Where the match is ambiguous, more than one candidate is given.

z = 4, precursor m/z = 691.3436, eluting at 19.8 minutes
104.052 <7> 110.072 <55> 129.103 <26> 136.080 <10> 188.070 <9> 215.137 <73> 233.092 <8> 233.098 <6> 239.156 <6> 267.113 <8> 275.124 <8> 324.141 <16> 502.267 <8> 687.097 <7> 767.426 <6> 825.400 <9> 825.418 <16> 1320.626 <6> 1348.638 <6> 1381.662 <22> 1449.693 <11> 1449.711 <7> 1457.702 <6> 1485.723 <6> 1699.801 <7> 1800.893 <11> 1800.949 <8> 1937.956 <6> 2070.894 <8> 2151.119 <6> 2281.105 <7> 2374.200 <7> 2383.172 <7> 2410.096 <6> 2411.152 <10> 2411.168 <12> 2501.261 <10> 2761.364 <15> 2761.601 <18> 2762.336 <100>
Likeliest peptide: MEKIWHHTFYNELRVAPEEHPV, strong, 90%
Modifications: none | Molecular formula: C127H184N34O34S | Mass error: +0.7 ppm | Explained intensity: 58% | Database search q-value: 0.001 | Measured neutral mass: 2761.345 Da | Order not fixed by the main ion series: M1-K3, W5-H6, F9-E19, P21-V22
Ion assignments: 215.14 = y2, 1699.80 = y14, 1800.89 = y15, 1937.96 = y16, 2374.20 = y19, 502.27 = b4, 825.40 = b6, 2411.17 = b19, 233.10 = a2, 2383.17 = a19, 687.10 = parent-NH3^4, 1381.66 = parent^2, 2762.34 = parent, 104.05 = imm M, 110.07 = imm H

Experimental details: Material from Homo sapiens was analysed. Digestion protocol: none (no protease). These spectra were measured on TripleTOF 5600.